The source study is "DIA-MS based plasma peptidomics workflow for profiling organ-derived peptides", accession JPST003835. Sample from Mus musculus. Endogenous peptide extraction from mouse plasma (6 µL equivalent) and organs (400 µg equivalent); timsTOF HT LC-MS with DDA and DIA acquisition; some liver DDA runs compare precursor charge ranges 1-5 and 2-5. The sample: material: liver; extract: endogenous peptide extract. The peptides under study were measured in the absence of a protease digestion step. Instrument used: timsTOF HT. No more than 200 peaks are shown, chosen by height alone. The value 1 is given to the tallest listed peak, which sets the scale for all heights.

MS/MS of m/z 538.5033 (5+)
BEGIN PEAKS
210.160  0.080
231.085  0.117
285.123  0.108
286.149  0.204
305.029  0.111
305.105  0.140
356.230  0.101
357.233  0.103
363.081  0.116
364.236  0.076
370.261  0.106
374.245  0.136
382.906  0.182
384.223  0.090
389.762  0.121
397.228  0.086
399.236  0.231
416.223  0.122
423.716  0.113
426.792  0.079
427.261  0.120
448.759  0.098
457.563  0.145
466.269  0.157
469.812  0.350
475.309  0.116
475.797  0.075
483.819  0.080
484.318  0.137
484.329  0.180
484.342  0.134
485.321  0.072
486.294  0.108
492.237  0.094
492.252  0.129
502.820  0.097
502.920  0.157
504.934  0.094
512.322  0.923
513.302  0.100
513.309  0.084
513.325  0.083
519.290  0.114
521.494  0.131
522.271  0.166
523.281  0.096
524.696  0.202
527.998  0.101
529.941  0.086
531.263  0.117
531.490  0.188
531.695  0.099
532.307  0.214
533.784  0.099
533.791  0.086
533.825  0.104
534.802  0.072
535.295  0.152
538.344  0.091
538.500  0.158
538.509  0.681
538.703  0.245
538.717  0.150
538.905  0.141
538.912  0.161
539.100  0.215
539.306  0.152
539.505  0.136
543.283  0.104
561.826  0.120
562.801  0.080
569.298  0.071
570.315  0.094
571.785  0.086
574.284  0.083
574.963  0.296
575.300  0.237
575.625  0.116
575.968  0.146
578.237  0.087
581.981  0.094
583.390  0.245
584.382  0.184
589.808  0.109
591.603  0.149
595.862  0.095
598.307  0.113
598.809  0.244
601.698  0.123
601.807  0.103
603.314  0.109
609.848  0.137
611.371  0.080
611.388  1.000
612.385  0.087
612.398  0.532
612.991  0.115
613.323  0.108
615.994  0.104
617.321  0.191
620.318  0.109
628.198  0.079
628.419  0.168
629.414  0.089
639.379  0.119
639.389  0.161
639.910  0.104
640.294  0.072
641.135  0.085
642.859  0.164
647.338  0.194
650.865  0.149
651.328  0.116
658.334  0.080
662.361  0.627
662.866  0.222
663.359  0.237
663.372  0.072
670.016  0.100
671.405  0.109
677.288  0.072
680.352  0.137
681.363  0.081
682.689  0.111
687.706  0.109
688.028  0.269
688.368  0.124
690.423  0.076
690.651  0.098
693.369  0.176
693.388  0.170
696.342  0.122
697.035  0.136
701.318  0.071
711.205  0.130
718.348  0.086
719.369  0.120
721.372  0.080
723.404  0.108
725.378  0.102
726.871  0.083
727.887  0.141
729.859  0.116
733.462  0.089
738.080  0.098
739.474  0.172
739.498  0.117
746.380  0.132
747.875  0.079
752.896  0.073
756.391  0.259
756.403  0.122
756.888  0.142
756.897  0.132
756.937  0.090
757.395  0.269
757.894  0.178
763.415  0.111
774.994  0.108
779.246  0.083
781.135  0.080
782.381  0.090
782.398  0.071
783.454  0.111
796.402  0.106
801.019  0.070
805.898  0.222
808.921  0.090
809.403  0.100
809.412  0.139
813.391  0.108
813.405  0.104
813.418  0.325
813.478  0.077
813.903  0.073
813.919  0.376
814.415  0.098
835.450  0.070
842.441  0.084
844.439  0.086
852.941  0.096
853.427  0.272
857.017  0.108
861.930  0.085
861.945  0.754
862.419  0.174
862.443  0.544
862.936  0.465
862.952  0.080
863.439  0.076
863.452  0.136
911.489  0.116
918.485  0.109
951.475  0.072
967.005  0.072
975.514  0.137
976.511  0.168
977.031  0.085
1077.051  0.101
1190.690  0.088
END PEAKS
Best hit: [Acetyl]-SRLIVKNLPNGMKEERFRQLFA
Estimated confidence: 99%
Not ruled out: -
Modifications: acetylation on the N-terminus | Chemical formula: C120H198N36O32S | Calculated mass: 2687.4694 Da | Error: +4.0 ppm | Intensity explained: 31% | Bond coverage: 13 of 21 | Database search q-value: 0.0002
Peak annotations: y8++ = 533.791, y9++ = 598.307, y10++ = 662.361, y11++ = 727.887, y12++ = 756.391, y13++ = 813.418, y14++ = 861.945, y14+++ = 574.963, y15++ = 918.485, y16++ = 975.514, y17+++ = 693.369, b2 = 286.149, b3 = 399.236, b4 = 512.322, b5 = 611.388, b6 = 739.474, b7++ = 427.261, y9-NH3++ = 589.808, y11-NH3++ = 719.369, y12-NH3++ = 747.875, y14-H2O++ = 852.941, y14-NH3++ = 853.427, y16-NH3++ = 967.005, a5 = 583.390, precursor^5 = 538.500, internal-KNL = 356.230, b4 isotope = 513.325, precursor^5 isotope = 538.703, precursor^5 2nd isotope = 538.905, y14+++ isotope = 575.300, b5 isotope = 612.385, y10++ isotope = 662.866, y10++ 2nd isotope = 663.372, y12++ isotope = 756.888, y12++ isotope = 756.897, y13++ isotope = 813.919, y13++ 2nd isotope = 814.415, y14++ isotope = 862.443